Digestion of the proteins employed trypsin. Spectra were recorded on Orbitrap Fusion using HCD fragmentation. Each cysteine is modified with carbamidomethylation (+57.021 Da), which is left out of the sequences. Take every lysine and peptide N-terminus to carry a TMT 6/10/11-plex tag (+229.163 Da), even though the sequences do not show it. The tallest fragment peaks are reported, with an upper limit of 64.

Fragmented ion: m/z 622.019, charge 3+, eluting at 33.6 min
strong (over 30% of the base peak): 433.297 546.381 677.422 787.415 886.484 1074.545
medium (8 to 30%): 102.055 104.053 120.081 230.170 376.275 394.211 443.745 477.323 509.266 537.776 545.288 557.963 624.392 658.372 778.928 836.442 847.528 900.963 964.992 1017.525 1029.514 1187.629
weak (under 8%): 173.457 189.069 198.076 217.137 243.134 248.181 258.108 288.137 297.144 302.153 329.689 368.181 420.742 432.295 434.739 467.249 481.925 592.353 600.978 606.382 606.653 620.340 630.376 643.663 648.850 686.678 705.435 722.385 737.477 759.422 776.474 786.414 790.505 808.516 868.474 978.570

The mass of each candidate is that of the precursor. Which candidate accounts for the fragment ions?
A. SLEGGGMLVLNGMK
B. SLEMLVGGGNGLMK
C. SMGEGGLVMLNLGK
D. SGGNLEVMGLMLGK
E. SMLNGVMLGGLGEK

D.

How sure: confident
Peak identities: 102.06 [imm. E], 104.05 [imm. M], 189.07 [int MG], 230.17 [intact tag], 243.13 [int LE], 288.14 [int VMG], 302.15 [int MGL], 376.28 [y1], 433.30 [y2], 545.29 [b4], 546.38 [y3], 630.38 [a5], 658.37 [b5], 677.42 [y4], 759.42 [a6], 787.42 [b6], 790.51 [y5], 847.53 [y6], 868.47 [b7-18], 886.48 [b7], 978.57 [y7], 1017.53 [b8], 1074.55 [b9], 1187.63 [b10]